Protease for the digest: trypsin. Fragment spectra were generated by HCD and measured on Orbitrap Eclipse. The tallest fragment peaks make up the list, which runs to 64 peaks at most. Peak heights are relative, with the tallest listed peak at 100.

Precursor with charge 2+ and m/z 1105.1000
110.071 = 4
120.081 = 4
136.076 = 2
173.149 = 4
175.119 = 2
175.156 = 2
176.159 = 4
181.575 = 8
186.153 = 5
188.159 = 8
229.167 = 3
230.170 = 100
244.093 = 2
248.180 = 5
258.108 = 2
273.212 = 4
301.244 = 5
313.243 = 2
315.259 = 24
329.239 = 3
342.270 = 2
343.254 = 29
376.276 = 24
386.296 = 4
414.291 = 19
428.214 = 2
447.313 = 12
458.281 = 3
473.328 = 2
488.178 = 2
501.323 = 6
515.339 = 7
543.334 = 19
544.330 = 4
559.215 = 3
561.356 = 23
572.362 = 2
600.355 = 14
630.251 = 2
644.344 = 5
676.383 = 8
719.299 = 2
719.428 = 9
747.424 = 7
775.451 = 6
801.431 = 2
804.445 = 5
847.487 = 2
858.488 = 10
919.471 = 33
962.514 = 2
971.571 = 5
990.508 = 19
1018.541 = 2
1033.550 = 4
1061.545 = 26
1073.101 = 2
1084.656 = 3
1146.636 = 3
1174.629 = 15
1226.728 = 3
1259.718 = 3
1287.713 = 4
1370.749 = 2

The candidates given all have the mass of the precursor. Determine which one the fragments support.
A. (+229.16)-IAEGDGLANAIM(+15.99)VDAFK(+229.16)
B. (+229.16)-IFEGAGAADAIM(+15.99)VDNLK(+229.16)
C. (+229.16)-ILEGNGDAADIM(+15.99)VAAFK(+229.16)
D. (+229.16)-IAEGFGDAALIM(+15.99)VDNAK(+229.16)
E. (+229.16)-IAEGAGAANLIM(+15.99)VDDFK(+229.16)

D, namely (+229.16)-IAEGFGDAALIM(+15.99)VDNAK(+229.16).

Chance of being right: 0.99
Labelled peaks: {"376.28": "y1", "447.31": "y2", "561.36": "y3", "676.38": "y4", "775.45": "y5", "343.25": "b1", "414.29": "b2", "543.33": "b3", "600.36": "b4", "747.42": "b5", "804.45": "b6", "919.47": "b7", "990.51": "b8", "1061.55": "b9", "1174.63": "b10", "1287.71": "b11", "544.33": "y3-NH3", "858.49": "y6-CH4SO", "971.57": "y7-CH4SO", "1018.54": "y7-NH3", "1084.66": "y8-CH4SO", "1226.73": "y10-CH4SO", "1370.75": "b12-CH4SO", "315.26": "a1", "386.30": "a2", "515.34": "a3", "572.36": "a4", "719.43": "a5", "962.51": "a8", "1033.55": "a9", "1146.64": "a10", "1259.72": "a11", "1073.10": "precursor-CH4SO²⁺", "244.09": "internal GDA", "258.11": "internal AEG", "120.08": "imm(F)", "230.17": "intact tag"}